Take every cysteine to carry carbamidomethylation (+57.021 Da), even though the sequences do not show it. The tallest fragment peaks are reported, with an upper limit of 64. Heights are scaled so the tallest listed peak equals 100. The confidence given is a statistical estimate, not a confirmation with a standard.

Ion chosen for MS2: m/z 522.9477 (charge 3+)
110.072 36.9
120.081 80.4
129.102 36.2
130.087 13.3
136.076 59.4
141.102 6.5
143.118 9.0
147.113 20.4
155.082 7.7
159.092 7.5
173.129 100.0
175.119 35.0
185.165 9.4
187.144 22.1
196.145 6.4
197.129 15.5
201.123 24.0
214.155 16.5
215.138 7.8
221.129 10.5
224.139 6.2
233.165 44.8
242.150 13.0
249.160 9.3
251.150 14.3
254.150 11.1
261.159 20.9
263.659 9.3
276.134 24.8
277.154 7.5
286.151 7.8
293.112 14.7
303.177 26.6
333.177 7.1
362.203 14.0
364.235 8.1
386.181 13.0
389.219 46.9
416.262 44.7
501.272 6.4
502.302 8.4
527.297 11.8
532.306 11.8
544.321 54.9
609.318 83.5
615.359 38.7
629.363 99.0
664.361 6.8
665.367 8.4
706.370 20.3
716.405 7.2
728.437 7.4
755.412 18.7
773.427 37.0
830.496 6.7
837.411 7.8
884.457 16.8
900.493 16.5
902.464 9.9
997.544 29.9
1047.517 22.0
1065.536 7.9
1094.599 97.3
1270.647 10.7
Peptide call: IFQIYEGTAQIQR 0.99
PTMs: none; Molecular formula: C71H111N19O21; Calculated monoisotopic mass: 1565.8202 Da; Backbone bonds with an ion: 11 of 12; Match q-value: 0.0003; Taxon: Nematostella vectensis; Measured neutral mass: 1565.821 Da; Order not shown by the fragments: I1-F2
Annotated peaks:
110.072 36.9 <?>
120.081 80.4 <imm F>
129.102 36.2 <?>
130.087 13.3 <?>
136.076 59.4 <imm Y>
141.102 6.5 <?>
143.118 9.0 <?>
147.113 20.4 <?>
155.082 7.7 <?>
159.092 7.5 <?>
173.129 100.0 <?>
175.119 35.0 <y1>
185.165 9.4 <?>
187.144 22.1 <?>
196.145 6.4 <?>
197.129 15.5 <?>
201.123 24.0 <?>
214.155 16.5 <internal-QI-CO>
215.138 7.8 <?>
221.129 10.5 <?>
224.139 6.2 <?>
233.165 44.8 <a2>
242.150 13.0 <internal-QI>
249.160 9.3 <internal-IY-CO>
251.150 14.3 <?>
254.150 11.1 <?>
261.159 20.9 <b2>
263.659 9.3 <?>
276.134 24.8 <internal-FQ>
277.154 7.5 <internal-IY>
286.151 7.8 <y2-NH3>
293.112 14.7 <internal-YE>
303.177 26.6 <y2>
333.177 7.1 <?>
362.203 14.0 <?>
364.235 8.1 <?>
386.181 13.0 <?>
389.219 46.9 <b3>
416.262 44.7 <y3>
501.272 6.4 <?>
502.302 8.4 <b4>
527.297 11.8 <y4-NH3>
532.306 11.8 <?>
544.321 54.9 <y4>
609.318 83.5 <?>
615.359 38.7 <y5>
629.363 99.0 <?>
664.361 6.8 <?>
665.367 8.4 <b5>
706.370 20.3 <?>
716.405 7.2 <y6>
728.437 7.4 <?>
755.412 18.7 <y7-H2O>
773.427 37.0 <y7>
830.496 6.7 <?>
837.411 7.8 <?>
884.457 16.8 <y8-H2O>
900.493 16.5 <?>
902.464 9.9 <y8>
997.544 29.9 <?>
1047.517 22.0 <y9-H2O>
1065.536 7.9 <y9>
1094.599 97.3 <?>
1270.647 10.7 <?>

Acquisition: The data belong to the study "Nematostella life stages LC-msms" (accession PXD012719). Sampled organism(s): Nematostella vectensis. Protease used: trypsin. Instrument used: Q Exactive. Processing: isotope clusters collapsed and converted to charge 1; other peaks left as measured.